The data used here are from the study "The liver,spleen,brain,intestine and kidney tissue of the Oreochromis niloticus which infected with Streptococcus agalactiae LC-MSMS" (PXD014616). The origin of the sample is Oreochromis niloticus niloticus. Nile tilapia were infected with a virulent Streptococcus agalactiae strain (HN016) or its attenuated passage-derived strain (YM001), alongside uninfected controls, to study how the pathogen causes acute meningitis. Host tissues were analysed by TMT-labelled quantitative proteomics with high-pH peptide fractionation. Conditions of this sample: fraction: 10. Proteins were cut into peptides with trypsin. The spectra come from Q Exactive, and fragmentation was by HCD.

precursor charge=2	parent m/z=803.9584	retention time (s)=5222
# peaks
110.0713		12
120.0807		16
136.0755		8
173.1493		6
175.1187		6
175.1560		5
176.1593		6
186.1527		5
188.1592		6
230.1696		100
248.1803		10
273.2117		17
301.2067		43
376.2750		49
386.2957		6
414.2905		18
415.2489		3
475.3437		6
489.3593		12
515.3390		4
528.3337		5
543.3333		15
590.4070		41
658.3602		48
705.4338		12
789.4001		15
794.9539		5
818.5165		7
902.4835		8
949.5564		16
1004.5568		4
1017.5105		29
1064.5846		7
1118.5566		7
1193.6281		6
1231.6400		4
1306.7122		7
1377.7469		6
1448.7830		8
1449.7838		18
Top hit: (tmt)-ALEDMLDTLK(tmt)
Conf.: 0.99
Also possible: none in contention
Modifications: a TMT 6/10/11-plex tag on the N-terminus and a TMT 6/10/11-plex tag on K10; Formula: C65[13C]8H125N13[15N]2O22S; Calculated monoisotopic mass: 1605.9053 Da; Precursor error: -1.9 ppm; Intensity explained: 78%; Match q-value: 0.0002; From protein: T-complex protein 1 subunit gamma (CCT3, A0A669EHC3); Location: 106-115; Taxon: Oreochromis niloticus
Peaks accounted for:
| m/z | ion |
|---|---|
| 376.2750 | y1 |
| 489.3593 | y2 |
| 590.4070 | y3 |
| 705.4338 | y4 |
| 818.5165 | y5 |
| 949.5564 | y6 |
| 1064.5846 | y7 |
| 1193.6281 | y8 |
| 1306.7122 | y9 |
| 301.2067 | b1 |
| 414.2905 | b2 |
| 543.3333 | b3 |
| 658.3602 | b4 |
| 789.4001 | b5 |
| 902.4835 | b6 |
| 1017.5105 | b7 |
| 1118.5566 | b8 |
| 1231.6400 | b9 |
| 273.2117 | a1 |
| 386.2957 | a2 |
| 515.3390 | a3 |
| 794.9539 | parent-H2O^2 |
| 230.1696 | cleaved tag |